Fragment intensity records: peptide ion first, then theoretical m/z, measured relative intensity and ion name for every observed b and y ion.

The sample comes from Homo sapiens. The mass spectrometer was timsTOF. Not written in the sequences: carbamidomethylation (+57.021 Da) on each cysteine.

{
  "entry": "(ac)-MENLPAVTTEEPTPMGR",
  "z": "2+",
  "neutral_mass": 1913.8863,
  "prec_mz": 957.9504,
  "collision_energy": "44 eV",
  "m_z": [303.101, 417.144, 460.234, 530.228, 561.281, 658.334, 698.318, 787.377, 797.386, 898.434, 916.419, 1017.467, 1118.515, 1217.583, 1288.620, 1385.673, 1498.757],
  "height": [48, 100, 55, 49, 26, 44, 51, 61, 18, 23, 49, 28, 12, 15, 34, 60, 52],
  "assignment": ["b2", "b3", "y4", "b4", "y5", "y6", "b6", "y7", "b7", "b8", "y8", "y9", "y10", "y11", "y12", "y13", "y14"]
}

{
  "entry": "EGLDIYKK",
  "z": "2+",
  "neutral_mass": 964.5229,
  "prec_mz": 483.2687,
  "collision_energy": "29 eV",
  "m_z": [275.208, 415.182, 438.271, 528.266, 551.355, 666.382, 691.330, 779.466, 819.425, 836.488],
  "height": [44, 18, 100, 37, 89, 84, 72, 43, 20, 27],
  "assignment": ["y2", "b4", "y3", "b5", "y4", "y5", "b6", "y6", "b7", "y7"]
}

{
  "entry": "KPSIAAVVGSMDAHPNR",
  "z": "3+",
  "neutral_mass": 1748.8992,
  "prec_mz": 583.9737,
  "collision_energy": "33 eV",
  "m_z": [226.155, 289.162, 297.659, 334.211, 355.172, 386.215, 412.255, 420.693, 426.271, 464.209, 492.719, 497.308, 523.274, 542.254, 568.345, 578.805, 591.788, 594.311, 627.306, 662.825, 667.414, 682.853, 709.338, 719.367, 762.883, 766.482, 788.401, 811.409, 823.504, 840.378, 910.536, 927.410, 984.432, 1041.576, 1083.500, 1156.603, 1182.568, 1227.640, 1253.606, 1324.643],
  "height": [26, 41, 60, 85, 36, 99, 27, 100, 30, 90, 57, 26, 73, 94, 70, 46, 50, 50, 26, 50, 31, 50, 59, 41, 52, 33, 64, 47, 67, 75, 38, 29, 53, 25, 18, 53, 33, 16, 28, 70],
  "assignment": ["b2", "y2", "y5^2", "b7^2", "y6^2", "y3", "b9^2", "y7^2", "b4", "y8^2", "y9^2", "b5", "y4", "y10^2", "b6", "b12^2", "y11^2", "y5", "y12^2", "y13^2", "b7", "b14^2", "y6", "y14^2", "y15^2", "b8", "b16^2", "y16^2", "b9", "y7", "b10", "y8", "y9", "b11", "y10", "b12", "y11", "b13", "y12", "y13"]
}

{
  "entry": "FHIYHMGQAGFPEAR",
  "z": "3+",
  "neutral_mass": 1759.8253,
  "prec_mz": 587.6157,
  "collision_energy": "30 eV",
  "m_z": [285.135, 398.219, 472.251, 543.253, 561.282, 571.764, 676.341, 698.341, 747.378, 807.386, 829.381, 875.437, 886.403, 932.458, 1063.499],
  "height": [100, 36, 54, 66, 33, 61, 21, 40, 38, 26, 26, 28, 40, 46, 33],
  "assignment": ["b2", "b3", "y4", "b9^2", "b4", "b10^2", "y6", "b5", "y7", "y14^2", "b6", "y8", "b7", "y9", "y10"]
}

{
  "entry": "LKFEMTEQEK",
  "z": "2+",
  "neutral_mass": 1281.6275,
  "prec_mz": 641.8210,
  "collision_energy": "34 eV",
  "m_z": [533.257, 634.304, 649.338, 750.385, 765.345, 879.428, 894.387, 1041.456],
  "height": [75, 42, 35, 100, 31, 55, 49, 40],
  "assignment": ["y4", "y5", "b5", "b6", "y6", "b7", "y7", "y8"]
}